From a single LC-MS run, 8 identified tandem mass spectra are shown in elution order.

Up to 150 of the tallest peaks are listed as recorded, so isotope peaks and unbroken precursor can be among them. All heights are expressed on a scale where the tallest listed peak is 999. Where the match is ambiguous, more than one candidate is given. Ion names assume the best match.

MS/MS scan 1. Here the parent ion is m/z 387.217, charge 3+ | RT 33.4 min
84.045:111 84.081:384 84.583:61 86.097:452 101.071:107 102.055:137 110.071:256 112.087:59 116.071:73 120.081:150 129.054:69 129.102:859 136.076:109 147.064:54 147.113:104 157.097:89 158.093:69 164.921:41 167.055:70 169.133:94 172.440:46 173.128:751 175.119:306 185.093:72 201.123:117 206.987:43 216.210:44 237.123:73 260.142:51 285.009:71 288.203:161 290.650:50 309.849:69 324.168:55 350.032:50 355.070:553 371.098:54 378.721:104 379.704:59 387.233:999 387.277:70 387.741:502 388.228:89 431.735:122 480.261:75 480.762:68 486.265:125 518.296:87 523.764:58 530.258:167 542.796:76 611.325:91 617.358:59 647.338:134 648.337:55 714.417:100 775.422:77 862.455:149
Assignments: y1+ +R (175.119) | y2+ +L (288.203) | y4+ +ET (518.296) | y5+ +E (647.338) | y5++ (324.168) | y6+ +K (775.422) | y7+ +S (862.455) | y7++ (431.735) | y8++ +P (480.261) | b2+ +TV (201.123) | y1-NH3+ (158.093) | y6-NH3++ (379.704) | a2+ (173.128) | immonium E-H2O (84.045) | immonium K-NH3 (84.081) | immonium L/I (86.097) | immonium E (102.055) | immonium R-NH3 (112.087) | y8++ isotope (480.762) | y5+ isotope (648.337)
Peptide: TVPSKEETLR
Confidence in the match: almost certain
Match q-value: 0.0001
Protein match: Cytoplasmic 60S subunit biogenesis factor REI1 homolog 1 (REIL1, Q8H1G5)

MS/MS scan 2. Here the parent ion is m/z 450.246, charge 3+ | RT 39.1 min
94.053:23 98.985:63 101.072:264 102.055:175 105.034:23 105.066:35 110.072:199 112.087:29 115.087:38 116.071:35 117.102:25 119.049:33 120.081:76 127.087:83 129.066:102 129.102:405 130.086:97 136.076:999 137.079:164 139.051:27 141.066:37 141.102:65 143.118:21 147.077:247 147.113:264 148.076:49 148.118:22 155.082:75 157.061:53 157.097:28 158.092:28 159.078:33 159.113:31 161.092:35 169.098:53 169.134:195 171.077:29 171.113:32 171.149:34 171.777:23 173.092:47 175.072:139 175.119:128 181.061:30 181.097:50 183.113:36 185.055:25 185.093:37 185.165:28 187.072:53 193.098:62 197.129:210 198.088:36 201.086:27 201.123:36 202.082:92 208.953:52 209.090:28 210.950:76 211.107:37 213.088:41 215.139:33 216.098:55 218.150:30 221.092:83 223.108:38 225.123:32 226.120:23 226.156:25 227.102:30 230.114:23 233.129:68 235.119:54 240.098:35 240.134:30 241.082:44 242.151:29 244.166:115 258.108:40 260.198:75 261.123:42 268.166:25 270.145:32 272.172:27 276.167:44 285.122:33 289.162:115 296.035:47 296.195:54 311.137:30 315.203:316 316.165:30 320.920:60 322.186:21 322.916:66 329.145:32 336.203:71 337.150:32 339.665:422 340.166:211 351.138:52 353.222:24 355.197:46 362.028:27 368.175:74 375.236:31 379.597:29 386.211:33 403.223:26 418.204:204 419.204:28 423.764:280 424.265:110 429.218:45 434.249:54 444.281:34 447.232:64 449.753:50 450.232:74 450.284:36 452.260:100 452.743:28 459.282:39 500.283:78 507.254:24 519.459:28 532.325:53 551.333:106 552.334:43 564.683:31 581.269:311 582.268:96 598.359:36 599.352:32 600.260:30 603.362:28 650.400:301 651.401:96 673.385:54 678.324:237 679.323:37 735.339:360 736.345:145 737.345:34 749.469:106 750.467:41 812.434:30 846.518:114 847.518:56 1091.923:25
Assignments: y1+ +K (147.113) | y2+ +A (218.150) | y3+ +P (315.203) | y4+ +H (452.260) | y5+ +V (551.333) | y5++ (276.167) | y6+ +V (650.400) | y7+ +V (749.469) | y7++ (375.236) | y8+ +P (846.518) | y8++ (423.764) | y9++ +A (459.282) | b2+ +SS (175.072) | b6+ (600.260) | y1-H2O+ (129.102) | y1-NH3+ (130.086) | y2-NH3+ (201.123) | y4-H2O+ (434.249) | b2-H2O+ (157.061) | b3-H2O+ (285.122) | a2+ (147.077) | int(APV) (268.166) | int(PVV) (296.195) | int(QEA-H2O) (311.137) | int(QEA) (329.145) | int(VVH) (336.203) | int(PVVVH) (532.325) | immonium Q (101.072) | immonium E (102.055) | immonium H (110.072) | y1+ isotope (148.118) | y8++ isotope (424.265) | y5+ isotope (552.334) | y6+ isotope (651.401) | y7+ isotope (750.467) | y8+ isotope (847.518)
Peptide: SSQEAPVVVHPAK
Confidence in the match: almost certain
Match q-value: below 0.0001
Looks chimeric with: YGPYENR, 2+, precursor 449.71. Ions: y1+ (175.119) | b2+ (221.092) | y2+ (289.162) | y3+ (418.204) | y4+ (581.269) | y5+ (678.324) | y6+ (735.339)

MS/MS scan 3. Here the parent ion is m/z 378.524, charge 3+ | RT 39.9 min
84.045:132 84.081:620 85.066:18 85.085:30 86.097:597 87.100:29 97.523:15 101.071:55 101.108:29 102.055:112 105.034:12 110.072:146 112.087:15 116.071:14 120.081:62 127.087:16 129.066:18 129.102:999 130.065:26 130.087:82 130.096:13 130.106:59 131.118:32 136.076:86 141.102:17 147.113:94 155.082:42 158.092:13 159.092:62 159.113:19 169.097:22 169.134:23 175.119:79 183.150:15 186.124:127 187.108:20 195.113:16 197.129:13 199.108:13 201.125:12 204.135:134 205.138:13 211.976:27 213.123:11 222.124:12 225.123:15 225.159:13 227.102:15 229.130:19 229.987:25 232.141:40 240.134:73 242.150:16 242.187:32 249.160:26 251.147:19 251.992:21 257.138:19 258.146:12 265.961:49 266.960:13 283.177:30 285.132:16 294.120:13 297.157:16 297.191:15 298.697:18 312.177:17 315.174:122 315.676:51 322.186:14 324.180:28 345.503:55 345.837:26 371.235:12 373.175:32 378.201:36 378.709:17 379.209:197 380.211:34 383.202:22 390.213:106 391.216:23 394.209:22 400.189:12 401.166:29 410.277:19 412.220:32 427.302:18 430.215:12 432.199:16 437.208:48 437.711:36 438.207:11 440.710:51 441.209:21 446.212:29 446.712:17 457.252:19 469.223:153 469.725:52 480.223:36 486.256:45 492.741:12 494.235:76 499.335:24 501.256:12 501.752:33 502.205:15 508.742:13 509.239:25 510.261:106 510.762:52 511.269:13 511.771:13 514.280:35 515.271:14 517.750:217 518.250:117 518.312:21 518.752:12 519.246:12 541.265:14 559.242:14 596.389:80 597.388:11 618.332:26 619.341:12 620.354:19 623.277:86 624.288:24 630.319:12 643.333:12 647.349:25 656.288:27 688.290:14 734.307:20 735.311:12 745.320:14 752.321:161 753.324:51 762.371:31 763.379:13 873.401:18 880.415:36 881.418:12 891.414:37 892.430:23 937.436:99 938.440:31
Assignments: y1+ +R (175.119) | y2+ +G (232.141) | y4+ +DF (494.235) | y5+ +E (623.277) | y6+ +E (752.321) | y7+ +K (880.415) | y7++ (440.710) | y8+ +G (937.436) | y8++ (469.223) | y9++ +P (517.750) | y9+++ (345.503) | b2+ +VP (197.129) | b9++ (480.223) | y1-NH3+ (158.092) | y6-H2O+ (734.307) | y7-NH3++ (432.199) | y9-H2O++ (508.742) | y9-NH3++ (509.239) | a2+ (169.134) | immonium E-H2O (84.045) | immonium K-NH3 (84.081) | immonium K (101.108) | immonium E (102.055) | immonium R-NH3 (112.087) | immonium F (120.081) | immonium K-NH3 isotope (85.085) | y9+++ isotope (345.837) | y7++ isotope (441.209) | y8++ isotope (469.725) | y9++ isotope (518.250) | y9++ 2nd isotope (518.752) | y6-H2O+ isotope (735.311) | y6+ isotope (753.324) | y7+ isotope (881.418) | y8+ isotope (938.440)
Peptide: VPGKEEDFGR
Confidence in the match: almost certain
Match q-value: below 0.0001
Looks chimeric with: LKEDEKWGK, 3+, precursor 378.20. Ions: y1+ (147.113) | y2+ (204.135) | b2+ (242.187) | y3+ (390.213) | b4+ (486.256) | y4+ (518.312) | y5+ (647.349) | y7+ (891.414)

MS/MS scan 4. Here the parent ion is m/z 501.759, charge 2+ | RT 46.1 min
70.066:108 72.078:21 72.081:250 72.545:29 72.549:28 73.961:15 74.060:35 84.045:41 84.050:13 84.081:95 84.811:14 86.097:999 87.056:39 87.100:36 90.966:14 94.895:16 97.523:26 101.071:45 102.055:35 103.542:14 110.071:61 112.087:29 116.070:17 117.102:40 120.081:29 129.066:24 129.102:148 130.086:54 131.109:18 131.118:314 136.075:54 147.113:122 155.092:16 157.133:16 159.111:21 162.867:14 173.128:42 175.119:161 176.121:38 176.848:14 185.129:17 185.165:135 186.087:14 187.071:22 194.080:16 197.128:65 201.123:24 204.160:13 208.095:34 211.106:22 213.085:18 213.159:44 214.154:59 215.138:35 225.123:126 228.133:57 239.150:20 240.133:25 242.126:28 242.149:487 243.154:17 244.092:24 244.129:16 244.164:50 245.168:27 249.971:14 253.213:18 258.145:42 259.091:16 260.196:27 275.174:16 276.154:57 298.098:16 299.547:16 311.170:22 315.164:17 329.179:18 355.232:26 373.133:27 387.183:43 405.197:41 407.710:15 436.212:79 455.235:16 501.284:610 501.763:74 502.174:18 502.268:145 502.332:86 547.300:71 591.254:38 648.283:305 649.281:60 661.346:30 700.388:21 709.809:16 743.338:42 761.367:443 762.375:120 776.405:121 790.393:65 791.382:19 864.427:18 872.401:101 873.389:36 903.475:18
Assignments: y1+ +K (147.113) | y2+ +E (276.154) | y3+ +E (405.197) | y6+ +GGE (648.283) | y7+ +I (761.367) | b2+ +LQ (242.149) | b3+ +I (355.232) | y1-H2O+ (129.102) | y1-NH3+ (130.086) | y2-H2O+ (258.145) | y3-H2O+ (387.183) | y8-NH3+ (872.401) | y8-H2O++ (436.212) | b2-NH3+ (225.123) | a2+ (214.154) | int(GE) (187.071) | int(IGG) (228.133) | int(GGE) (244.092) | int(EE) (259.091) | int(GGEE) (373.133) | immonium E-H2O (84.045) | immonium K-NH3 (84.081) | immonium L/I (86.097) | immonium Q (101.071) | immonium E (102.055) | immonium L/I isotope (87.100) | b2+ isotope (243.154) | y6+ isotope (649.281) | y7+ isotope (762.375)
Peptide: LQIGGEEEK
Confidence in the match: almost certain
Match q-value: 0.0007

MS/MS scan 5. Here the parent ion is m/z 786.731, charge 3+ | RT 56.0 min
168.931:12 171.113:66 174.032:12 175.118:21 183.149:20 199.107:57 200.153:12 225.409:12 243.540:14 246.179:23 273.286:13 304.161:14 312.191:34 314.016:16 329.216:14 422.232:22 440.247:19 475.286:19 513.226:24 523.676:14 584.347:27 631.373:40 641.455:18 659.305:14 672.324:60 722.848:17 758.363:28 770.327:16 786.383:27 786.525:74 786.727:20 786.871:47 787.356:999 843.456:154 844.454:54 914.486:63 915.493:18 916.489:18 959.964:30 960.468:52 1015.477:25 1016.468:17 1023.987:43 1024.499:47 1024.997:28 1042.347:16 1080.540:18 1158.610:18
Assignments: y2+ +VK (246.179) | y4+ +TQ (475.286) | y6+ +GV (631.373) | y8+ +PD (843.456) | y8++ (422.232) | y9+ +A (914.486) | y18++ (959.964) | y19++ +Q (1023.987) | y20++ +I (1080.540) | b2+ +TP (199.107) | b3+ +I (312.191) | b4+ +Q (440.247) | b13++ (722.848) | b14++ +A (758.363) | y19-NH3++ (1015.477) | a2+ (171.113) | precursor+++ (786.727) | y8+ isotope (844.454) | y9+ isotope (915.493) | y9+ 2nd isotope (916.489) | y18++ isotope (960.468)
Peptide: TPIQDQTDSSKDKAPDGVTQVK
Confidence in the match: highly likely
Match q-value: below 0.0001

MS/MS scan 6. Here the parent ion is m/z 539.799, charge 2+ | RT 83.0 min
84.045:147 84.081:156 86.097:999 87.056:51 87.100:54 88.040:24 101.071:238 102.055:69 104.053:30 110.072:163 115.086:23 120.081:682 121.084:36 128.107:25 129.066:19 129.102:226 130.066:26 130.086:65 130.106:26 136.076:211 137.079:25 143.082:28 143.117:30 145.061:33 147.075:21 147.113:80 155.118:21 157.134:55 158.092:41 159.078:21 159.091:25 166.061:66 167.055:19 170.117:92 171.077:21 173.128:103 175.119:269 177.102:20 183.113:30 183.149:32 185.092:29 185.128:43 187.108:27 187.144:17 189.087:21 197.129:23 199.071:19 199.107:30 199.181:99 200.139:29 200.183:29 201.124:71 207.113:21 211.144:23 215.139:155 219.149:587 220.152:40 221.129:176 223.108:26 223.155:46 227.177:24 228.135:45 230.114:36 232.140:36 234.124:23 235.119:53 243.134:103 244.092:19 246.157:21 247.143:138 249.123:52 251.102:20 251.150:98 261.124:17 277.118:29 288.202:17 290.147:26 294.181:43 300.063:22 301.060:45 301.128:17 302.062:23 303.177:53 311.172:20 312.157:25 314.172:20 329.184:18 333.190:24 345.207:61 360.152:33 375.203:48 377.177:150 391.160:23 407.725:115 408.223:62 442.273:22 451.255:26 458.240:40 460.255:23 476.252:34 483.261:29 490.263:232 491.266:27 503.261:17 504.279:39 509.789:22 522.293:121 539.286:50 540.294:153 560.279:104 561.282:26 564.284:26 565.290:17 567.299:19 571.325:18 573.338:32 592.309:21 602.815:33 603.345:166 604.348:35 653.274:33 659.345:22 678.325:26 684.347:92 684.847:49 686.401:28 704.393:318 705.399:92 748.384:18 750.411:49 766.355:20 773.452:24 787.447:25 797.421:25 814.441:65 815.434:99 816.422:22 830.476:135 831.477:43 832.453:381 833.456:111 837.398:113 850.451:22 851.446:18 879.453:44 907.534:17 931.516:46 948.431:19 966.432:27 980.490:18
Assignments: y1+ +R (175.119) | y2+ +D (290.147) | y3+ +S (377.177) | y4+ +L (490.263) | y5+ +L (603.345) | y6+ +T (704.393) | y7+ +Q (832.453) | y8+ +V (931.516) | b2+ +FV (247.143) | b3+ +Q (375.203) | b4+ +T (476.252) | y1-NH3+ (158.092) | y3-NH3+ (360.152) | y7-H2O+ (814.441) | y7-NH3+ (815.434) | y7-H2O++ (407.725) | b4-H2O+ (458.240) | b5-H2O+ (571.325) | a2+ (219.149) | int(LS-CO) (173.128) | int(LS-H2O) (183.113) | int(TL-CO) (187.144) | int(TL-H2O) (197.129) | int(LL-CO) (199.181) | int(VQ-CO) (200.139) | int(LS) (201.124) | int(TL) (215.139) | int(LL) (227.177) | int(VQ) (228.135) | int(QT) (230.114) | int(VQT-H2O) (311.172) | int(VQT) (329.184) | immonium Q-NH3 (84.045) | immonium L/I (86.097) | immonium D (88.040) | immonium Q (101.071) | immonium F (120.081) | immonium L/I isotope (87.100) | immonium F isotope (121.084) | int(LL-CO) isotope (200.183) | a2+ isotope (220.152) | y7-H2O++ isotope (408.223) | y4+ isotope (491.266) | y5+ isotope (604.348) | y6+ isotope (705.399) | y7+ isotope (833.456)
Peptide: FVQTLLSDR
Confidence in the match: almost certain
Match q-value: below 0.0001

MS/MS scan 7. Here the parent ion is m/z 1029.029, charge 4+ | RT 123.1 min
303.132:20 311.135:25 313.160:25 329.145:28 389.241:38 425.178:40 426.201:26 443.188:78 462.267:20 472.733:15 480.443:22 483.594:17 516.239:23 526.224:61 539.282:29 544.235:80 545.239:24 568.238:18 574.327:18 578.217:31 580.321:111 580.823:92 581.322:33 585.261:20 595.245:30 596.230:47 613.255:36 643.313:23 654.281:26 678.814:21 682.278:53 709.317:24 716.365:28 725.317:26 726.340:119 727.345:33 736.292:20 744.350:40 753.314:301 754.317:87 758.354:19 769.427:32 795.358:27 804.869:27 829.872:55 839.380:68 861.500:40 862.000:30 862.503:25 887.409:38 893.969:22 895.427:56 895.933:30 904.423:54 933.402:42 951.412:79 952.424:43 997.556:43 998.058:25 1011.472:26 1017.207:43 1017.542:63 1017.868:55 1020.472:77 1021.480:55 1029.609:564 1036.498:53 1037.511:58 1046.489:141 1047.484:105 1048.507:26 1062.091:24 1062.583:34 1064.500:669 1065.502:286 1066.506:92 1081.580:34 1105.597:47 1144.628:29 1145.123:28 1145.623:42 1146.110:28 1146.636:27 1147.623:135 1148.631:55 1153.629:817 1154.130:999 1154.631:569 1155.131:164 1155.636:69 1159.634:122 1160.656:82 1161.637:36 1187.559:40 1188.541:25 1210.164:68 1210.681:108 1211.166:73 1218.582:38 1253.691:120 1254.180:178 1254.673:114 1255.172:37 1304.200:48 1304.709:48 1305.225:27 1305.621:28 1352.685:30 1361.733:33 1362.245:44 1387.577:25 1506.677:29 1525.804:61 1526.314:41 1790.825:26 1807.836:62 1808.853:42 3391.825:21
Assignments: y3+ +LEK (389.241) | y10+ (1062.583) | y11+ +P (1159.634) | y11++ (580.321) | y16++ (861.500) | y19++ +SNA (997.556) | y22++ +PSQ (1153.629) | y22+++ (769.427) | y23++ +L (1210.164) | y24++ +S (1253.691) | y25++ +T (1304.200) | y30+++ (1017.207) | y34+++ (1144.628) | b6+ (682.278) | b7+ +A (753.314) | b9+ +PT (951.412) | b10+ +I (1064.500) | b12+ +PG (1218.582) | b13+ +S (1305.621) | b15+ +SN (1506.677) | b18+ +TSL (1807.836) | b18++ (904.423) | b7-NH3+ (736.292) | b9-H2O+ (933.402) | b10-H2O+ (1046.489) | b16-H2O++ (795.358) | b17-NH3++ (839.380) | b18-NH3+ (1790.825) | b18-H2O++ (895.427) | b24-H2O++ (1187.559) | a6+ (654.281) | a7+ (725.317) | a10+ (1036.498) | int(SNT) (303.132) | int(PGSS) (329.145) | int(PGSSN) (443.188) | int(PGSSNT) (544.235) | int(PSQSNA) (585.261) | int(PGSSNT) isotope (545.239) | y11++ isotope (580.823) | y11++ 2nd isotope (581.322) | b7+ isotope (754.317) | y16++ isotope (862.000) | y16++ 2nd isotope (862.503) | b18-H2O++ isotope (895.933) | b9+ isotope (952.424) | y19++ isotope (998.058) | y30+++ isotope (1017.542) | y30+++ 2nd isotope (1017.868) | a10+ isotope (1037.511) | b10-H2O+ isotope (1047.484) | b10+ isotope (1065.502) | b10+ 2nd isotope (1066.506) | y22++ isotope (1154.130) | y22++ 2nd isotope (1154.631) | y22++ 3rd isotope (1155.131) | y25++ isotope (1304.709) | b18+ isotope (1808.853)
Peptide: SDEVNHAPTIPGSSNTSLPSQSNAPRPLVPPGFASTILEK
Confidence in the match: highly likely
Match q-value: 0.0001

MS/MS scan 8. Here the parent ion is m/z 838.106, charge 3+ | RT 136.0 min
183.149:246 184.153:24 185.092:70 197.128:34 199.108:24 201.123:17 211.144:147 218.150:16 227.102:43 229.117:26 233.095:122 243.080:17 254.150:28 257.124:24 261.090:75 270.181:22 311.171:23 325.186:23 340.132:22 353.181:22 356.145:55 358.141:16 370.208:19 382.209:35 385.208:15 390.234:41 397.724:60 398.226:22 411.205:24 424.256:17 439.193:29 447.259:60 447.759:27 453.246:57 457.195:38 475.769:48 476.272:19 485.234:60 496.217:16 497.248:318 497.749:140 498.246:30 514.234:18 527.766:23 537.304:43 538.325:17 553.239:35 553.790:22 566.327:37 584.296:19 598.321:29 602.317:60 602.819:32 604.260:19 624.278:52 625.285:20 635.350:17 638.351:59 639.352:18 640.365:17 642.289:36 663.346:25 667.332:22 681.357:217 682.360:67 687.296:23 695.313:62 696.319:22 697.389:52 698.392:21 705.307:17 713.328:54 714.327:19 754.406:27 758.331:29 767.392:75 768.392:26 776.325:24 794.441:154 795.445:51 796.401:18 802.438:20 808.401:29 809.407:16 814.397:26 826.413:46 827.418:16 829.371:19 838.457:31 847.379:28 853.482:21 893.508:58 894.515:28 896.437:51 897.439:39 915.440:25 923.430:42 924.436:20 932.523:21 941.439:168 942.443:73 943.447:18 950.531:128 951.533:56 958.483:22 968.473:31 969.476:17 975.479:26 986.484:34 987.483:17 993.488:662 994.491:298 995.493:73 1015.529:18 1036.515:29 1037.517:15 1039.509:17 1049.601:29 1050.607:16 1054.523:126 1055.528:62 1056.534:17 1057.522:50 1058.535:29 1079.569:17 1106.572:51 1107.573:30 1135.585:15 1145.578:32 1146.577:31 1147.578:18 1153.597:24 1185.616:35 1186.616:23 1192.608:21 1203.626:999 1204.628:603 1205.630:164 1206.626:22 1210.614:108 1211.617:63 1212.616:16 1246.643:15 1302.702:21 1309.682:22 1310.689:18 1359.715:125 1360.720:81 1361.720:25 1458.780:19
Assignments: y2+ +AK (218.150) | y4+ +TA (390.234) | y5+ +F (537.304) | y6+ +T (638.351) | y7+ +E (767.392) | y8+ +E (896.437) | y9+ +P (993.488) | y9++ (497.248) | y10+ +L (1106.572) | y10++ (553.790) | y11+ +P (1203.626) | y11++ (602.317) | y12+ +V (1302.702) | y13+ +G (1359.715) | y14+ +V (1458.780) | b2+ +EM (261.090) | b3+ +P (358.141) | b5+ +VG (514.234) | b7+ +GA (642.289) | b8+ +A (713.328) | b9+ +L (826.413) | b10+ +D (941.439) | b11+ +L (1054.523) | b12+ +V (1153.597) | b13+ +G (1210.614) | b14+ +V (1309.682) | y2-NH3+ (201.123) | y9-H2O+ (975.479) | y11-H2O+ (1185.616) | b2-H2O+ (243.080) | b3-H2O+ (340.132) | b5-H2O+ (496.217) | b6-H2O+ (553.239) | b7-H2O+ (624.278) | b8-H2O+ (695.313) | b9-H2O+ (808.401) | b10-H2O+ (923.430) | b11-H2O+ (1036.515) | b12-H2O+ (1135.585) | b13-H2O+ (1192.608) | a2+ (233.095) | int(PL-CO) (183.149) | int(PV) (197.128) | int(PE-CO) (199.108) | int(PL) (211.144) | int(PE) (227.102) | int(LD) (229.117) | int(PVG) (254.150) | int(GGAA) (257.124) | int(LVG) (270.181) | int(PVGG) (311.171) | int(PEE) (356.145) | int(PVGGA) (382.209) | int(DLVG) (385.208) | int(PVGGAA) (453.246) | int(PEET) (457.195) | int(PEETF) (604.260) | int(PLPEET) (667.332) | int(PEETFT) (705.307) | int(PL-CO) isotope (184.153) | y9++ isotope (497.749) | y9++ 2nd isotope (498.246) | y11++ isotope (602.819) | b7-H2O+ isotope (625.285) | y6+ isotope (639.352) | b8-H2O+ isotope (696.319) | b8+ isotope (714.327) | y7+ isotope (768.392) | b9-H2O+ isotope (809.407) | b9+ isotope (827.418) | y8+ isotope (897.439) | b10-H2O+ isotope (924.436) | b10+ isotope (942.443) | b10+ 2nd isotope (943.447) | y9+ isotope (994.491) | y9+ 2nd isotope (995.493) | b11-H2O+ isotope (1037.517) | b11+ isotope (1055.528) | b11+ 2nd isotope (1056.534) | y10+ isotope (1107.573) | y11-H2O+ isotope (1186.616) | y11+ isotope (1204.628) | y11+ 2nd isotope (1205.630) | y11+ 3rd isotope (1206.626) | b13+ isotope (1211.617) | b13+ 2nd isotope (1212.616) | b14+ isotope (1310.689) | y13+ isotope (1360.720) | y13+ 2nd isotope (1361.720)
Peptide: EMPVGGAALDLVGVPLPEETFTAAK
Confidence in the match: almost certain
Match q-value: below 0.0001

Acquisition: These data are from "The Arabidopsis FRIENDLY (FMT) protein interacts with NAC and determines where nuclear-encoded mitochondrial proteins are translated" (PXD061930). Organism of origin: Arabidopsis thaliana. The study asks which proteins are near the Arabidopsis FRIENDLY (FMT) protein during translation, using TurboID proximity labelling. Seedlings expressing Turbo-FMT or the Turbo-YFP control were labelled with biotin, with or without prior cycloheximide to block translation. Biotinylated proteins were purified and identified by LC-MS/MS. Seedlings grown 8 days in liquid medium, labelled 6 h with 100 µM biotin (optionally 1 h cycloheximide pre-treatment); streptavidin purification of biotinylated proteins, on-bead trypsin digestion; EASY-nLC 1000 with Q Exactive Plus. Recorded for this sample: material: seedlings; time: 8 days growth, 6 h biotin labelling; medium: liquid medium; extract: streptavidin-purified biotinylated proteins, on-bead trypsin digest. The protein sample was treated with trypsin for digestion. These spectra were measured on Q Exactive Plus.